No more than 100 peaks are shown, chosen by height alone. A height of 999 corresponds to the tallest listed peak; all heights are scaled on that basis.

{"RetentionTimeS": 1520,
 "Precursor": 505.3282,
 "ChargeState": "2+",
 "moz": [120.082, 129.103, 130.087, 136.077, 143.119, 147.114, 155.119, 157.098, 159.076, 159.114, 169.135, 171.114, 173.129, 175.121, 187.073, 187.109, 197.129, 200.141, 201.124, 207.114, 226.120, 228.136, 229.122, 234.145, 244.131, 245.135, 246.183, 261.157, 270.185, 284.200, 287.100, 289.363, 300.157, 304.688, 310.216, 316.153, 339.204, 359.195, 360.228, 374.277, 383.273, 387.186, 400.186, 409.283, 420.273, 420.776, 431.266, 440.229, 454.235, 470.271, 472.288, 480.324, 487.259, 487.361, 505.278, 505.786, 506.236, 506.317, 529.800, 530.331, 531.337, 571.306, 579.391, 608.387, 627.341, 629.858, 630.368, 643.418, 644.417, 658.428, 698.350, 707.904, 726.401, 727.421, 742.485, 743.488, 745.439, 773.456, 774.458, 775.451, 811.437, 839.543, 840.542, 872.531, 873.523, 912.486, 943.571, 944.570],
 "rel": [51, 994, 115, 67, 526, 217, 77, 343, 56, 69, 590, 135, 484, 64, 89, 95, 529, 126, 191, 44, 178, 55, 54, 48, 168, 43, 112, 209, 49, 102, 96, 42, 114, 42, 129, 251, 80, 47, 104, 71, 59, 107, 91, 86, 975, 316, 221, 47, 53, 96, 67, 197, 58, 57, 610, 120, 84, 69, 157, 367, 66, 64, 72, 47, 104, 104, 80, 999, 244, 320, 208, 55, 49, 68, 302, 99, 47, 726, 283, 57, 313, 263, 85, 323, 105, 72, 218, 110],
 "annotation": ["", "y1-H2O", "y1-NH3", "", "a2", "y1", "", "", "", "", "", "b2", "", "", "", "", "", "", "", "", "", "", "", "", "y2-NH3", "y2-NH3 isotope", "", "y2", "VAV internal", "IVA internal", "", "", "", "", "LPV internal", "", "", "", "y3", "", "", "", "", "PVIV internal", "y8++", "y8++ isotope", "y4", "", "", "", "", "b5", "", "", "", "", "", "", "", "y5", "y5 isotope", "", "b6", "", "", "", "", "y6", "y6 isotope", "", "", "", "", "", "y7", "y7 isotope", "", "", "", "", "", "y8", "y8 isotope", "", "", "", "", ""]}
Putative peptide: GLPVIVAVNK
Conf.: confident
Modified residues: none | Formula: C47H84N12O12 | Monoisotopic mass: 1008.6332 Da | Bond coverage: 8 of 9 | Source protein: Large ribosomal subunit assembly factor BipA (typA, A0A4P6HLH3) | Residues the ladder does not order: G1-L2
Another precursor seems to contribute: VGVSLDAVDGNLKVK/3 at m/z 505.30, with b2 157.10, y2 246.18, y3 374.28, y4 487.36, y6 658.43, y7 773.46, y8 872.53, y9 943.57

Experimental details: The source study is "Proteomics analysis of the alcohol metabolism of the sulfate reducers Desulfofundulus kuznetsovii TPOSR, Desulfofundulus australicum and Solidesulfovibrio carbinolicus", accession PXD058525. Recorded for this sample: material: cells; genotype: wild type; treatment: electron donor: ethanol; dose: 20 mM; medium: sulfate basal medium with cobalt and vitamin B12; time: mid-exponential phase. Protease for the digest: trypsin. Instrument: Orbitrap Exploris 480, HCD.